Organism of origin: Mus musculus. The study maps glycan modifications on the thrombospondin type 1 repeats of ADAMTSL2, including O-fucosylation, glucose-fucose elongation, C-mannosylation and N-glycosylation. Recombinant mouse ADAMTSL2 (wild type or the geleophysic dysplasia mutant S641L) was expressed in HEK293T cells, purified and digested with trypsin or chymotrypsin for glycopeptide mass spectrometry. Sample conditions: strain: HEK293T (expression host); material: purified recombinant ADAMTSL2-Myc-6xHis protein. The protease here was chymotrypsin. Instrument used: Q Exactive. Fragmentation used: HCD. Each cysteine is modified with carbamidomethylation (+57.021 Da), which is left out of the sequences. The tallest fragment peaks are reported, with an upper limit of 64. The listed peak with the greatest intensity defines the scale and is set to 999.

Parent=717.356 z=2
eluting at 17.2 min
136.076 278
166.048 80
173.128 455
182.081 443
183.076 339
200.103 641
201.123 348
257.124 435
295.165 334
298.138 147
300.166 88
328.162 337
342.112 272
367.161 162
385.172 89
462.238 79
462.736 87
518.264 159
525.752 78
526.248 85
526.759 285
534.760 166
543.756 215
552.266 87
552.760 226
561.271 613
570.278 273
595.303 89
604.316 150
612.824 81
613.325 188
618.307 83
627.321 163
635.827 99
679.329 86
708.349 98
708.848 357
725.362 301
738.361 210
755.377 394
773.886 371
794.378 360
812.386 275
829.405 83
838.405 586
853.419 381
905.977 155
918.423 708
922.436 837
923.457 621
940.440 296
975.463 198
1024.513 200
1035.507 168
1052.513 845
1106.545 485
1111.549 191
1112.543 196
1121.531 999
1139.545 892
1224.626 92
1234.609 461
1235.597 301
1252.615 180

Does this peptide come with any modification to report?
No modification to report.

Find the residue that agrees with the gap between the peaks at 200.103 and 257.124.
It works out to 57.021, which fits glycine (G) (residue mass 57.021).

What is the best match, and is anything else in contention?
AQGAPRSSPAESLY
Assignment confidence: very strong, 99%

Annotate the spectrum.
136.076 imm. Y
173.128 int(SL-28)
182.081 y1
183.076 b2-17
200.103 b2
201.123 int(SL)
257.124 b3
295.165 y2
298.138 int(PAE)
300.166 a4
328.162 b4
385.172 int(SPAE)
462.238 b10^2+
462.736 b10^2+ isotope
526.759 b11^2+
561.271 b12-18^2+
570.278 b12^2+
618.307 b13-17^2+
679.329 y6
708.349 precursor-18^2+
708.848 precursor-17^2+
755.377 b8
1024.513 a11
1052.513 b11
1106.545 y10
1111.549 a12
1112.543 a12 isotope
1121.531 b12-18
1139.545 b12
1224.626 a13
1234.609 y12
1235.597 b13-17
1252.615 b13

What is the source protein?
ADAMTS-like protein 2 (Adamtsl2, Q7TSK7), residues 490 to 503.

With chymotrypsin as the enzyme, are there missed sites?
The enzyme failed to cut after L13, giving a count of 1.